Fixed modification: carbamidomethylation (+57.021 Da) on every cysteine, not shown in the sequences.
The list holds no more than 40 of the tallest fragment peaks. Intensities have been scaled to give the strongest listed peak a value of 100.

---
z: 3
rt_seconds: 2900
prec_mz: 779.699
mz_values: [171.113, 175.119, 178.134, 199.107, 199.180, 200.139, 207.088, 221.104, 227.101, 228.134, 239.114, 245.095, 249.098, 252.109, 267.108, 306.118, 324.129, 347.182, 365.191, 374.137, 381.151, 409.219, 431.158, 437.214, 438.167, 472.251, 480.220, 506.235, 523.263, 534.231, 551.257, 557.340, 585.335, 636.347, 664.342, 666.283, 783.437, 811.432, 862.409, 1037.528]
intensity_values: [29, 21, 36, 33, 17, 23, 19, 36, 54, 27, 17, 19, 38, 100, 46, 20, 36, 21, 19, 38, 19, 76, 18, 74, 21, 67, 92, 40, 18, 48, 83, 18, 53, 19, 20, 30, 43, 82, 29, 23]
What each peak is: 811.432 (b7) | 472.251 (b4) | 585.335 (b5) | 783.437 (a7) | 862.409 (y7-64) | 1037.528 (b9) | 557.340 (a5)
Sequence: SRVEIPEPEM[Oxidation]INPM[Oxidation]ADYWK [tentative]
Measured neutral mass: 2336.075 Da

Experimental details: enzyme=trypsin. Fragmentation | HCD.